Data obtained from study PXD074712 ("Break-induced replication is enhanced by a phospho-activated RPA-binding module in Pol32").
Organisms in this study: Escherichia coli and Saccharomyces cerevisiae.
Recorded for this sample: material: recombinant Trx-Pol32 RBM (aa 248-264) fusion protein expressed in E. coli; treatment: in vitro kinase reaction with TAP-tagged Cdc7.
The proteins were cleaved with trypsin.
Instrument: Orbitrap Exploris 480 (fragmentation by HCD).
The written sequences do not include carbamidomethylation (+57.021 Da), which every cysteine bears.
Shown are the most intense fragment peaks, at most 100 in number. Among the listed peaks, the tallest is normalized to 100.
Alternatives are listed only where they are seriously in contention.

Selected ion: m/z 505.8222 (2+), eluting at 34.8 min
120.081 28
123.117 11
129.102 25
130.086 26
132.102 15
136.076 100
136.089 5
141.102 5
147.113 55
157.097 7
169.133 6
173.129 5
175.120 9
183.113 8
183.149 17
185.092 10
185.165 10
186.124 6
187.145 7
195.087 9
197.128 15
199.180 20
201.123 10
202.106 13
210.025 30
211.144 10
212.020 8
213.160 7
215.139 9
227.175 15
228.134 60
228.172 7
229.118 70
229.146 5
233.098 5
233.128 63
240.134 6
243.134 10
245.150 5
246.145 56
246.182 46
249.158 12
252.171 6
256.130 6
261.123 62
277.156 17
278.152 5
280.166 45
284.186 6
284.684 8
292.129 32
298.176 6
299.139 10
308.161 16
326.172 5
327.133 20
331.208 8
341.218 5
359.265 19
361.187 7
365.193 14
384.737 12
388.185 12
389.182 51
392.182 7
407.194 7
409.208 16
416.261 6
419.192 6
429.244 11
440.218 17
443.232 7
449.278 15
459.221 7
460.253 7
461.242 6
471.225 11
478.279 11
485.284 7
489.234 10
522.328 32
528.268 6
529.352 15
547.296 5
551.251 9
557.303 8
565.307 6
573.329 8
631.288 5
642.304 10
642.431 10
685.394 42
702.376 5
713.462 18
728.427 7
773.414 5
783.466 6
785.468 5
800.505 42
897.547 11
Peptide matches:
  LPSAIILQR 90%
Elemental formula: C46H83N13O12 | Precursor mass error: +1.4 ppm | Explained intensity: 13% | Cleavages seen: 7 of 8 | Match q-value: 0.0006 | From protein: Multidrug resistance protein MdtK (mdtK, P58164) | Measured neutral mass: 1009.630 Da | Order taken from the database: L7-Q8
Fragment assignments:
280.166: b3-H2O+
800.505: y7+
713.462: y6+
183.149: a2+
529.352: y4+
449.278: y8++
897.547: y8+
642.431: y5+
211.144: b2+
175.120: y1+
416.261: y3+
783.466: y7-NH3+
298.176: b3+